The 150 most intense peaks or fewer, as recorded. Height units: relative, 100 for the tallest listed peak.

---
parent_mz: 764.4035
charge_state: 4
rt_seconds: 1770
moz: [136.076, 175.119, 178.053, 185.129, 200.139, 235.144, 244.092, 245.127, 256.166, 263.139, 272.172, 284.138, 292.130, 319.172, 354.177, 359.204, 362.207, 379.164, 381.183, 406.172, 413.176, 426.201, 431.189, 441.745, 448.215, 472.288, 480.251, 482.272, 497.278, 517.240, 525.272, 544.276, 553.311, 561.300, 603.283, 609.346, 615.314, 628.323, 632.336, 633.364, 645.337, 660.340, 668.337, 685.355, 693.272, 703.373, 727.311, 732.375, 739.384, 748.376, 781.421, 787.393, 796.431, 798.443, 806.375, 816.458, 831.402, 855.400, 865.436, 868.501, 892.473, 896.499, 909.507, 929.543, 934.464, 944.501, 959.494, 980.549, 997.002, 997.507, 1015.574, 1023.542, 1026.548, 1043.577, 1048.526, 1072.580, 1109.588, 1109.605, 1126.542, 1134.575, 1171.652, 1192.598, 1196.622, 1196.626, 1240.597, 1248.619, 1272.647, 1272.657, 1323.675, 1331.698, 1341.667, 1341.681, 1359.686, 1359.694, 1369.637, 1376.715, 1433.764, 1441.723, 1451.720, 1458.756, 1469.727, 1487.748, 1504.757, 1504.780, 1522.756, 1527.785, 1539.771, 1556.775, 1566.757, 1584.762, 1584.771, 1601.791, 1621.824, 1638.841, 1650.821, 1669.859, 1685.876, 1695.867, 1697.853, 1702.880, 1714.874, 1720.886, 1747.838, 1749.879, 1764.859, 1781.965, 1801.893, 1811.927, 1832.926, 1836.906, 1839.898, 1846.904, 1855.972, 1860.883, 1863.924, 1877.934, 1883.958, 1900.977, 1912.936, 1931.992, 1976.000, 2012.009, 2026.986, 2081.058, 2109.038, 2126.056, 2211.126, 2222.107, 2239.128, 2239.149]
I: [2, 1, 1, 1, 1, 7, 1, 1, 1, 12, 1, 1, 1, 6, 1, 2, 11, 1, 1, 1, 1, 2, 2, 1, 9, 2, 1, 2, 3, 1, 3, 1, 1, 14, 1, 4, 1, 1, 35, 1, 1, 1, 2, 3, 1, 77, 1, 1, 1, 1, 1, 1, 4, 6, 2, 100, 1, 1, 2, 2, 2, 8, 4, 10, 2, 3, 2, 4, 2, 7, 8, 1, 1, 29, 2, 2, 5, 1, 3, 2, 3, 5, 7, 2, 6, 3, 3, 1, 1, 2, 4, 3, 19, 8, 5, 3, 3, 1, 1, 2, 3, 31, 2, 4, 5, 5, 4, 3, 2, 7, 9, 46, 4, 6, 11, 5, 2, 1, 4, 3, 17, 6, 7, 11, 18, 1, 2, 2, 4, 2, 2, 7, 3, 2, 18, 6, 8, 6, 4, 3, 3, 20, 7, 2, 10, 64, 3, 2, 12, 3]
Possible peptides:
#1 VYVYPQQKGEKIAESYQNILAAIEGSR (confident, 99%)
PTMs: none
Elemental formula: C137H216N36O43
Monoisotopic mass: 3053.5822 Da
Mass error: +0.9 ppm
Explained intensity: 51%
Cleavages seen: 16 of 26
Stretches of unproven order: V1-Y2, P5-E10, K11-I12, A13-S15, G25-S26
Fragment ions:
y8 816.458
y7 703.373
b18 2126.056
y6 632.336
y10 1043.577
b17 2012.009
y5 561.300
b2 263.139
b3 362.207
y9 929.543
b18-NH3 2109.038
y4 448.215
b16 1883.958
a2 235.144
b17-H2O^2 997.507
b15 1720.886
y3 319.172
y8-H2O 798.443
b10 1192.598
y15 1621.824
b19 2239.149
a4 497.278
b4 525.272
b15-H2O 1702.880
y11 1171.652
imm Y 136.076
b19-NH3 2222.107
int(PQQKGE) 668.337
y4-NH3 431.189
int(PQQK) 482.272
int(YVY) 426.201
y6-NH3 615.314
int(PQQ) 354.177
y5-NH3 544.276
b6-H2O 732.375
int(LAA) 256.166
y1 175.119
int(YPQQ) 517.240
int(IA) 185.129
int(YQN) 406.172
b2-H2O 245.127
int(SYQ) 379.164
int(YQ) 292.130
Apparently also in the isolation window: FPDALRPFVPWDQLENEDSSVHISPR [z=4] - y2 272.172, y3 359.204, y4 472.288, y5 609.346, b8 944.501, y10 1126.542, y11 1240.597, y12 1369.637, b12 1441.723

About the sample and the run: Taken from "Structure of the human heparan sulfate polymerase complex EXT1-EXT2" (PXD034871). The sample was sourced from Homo sapiens. Proteins were cut into peptides with trypsin. Spectra were acquired on Q Exactive.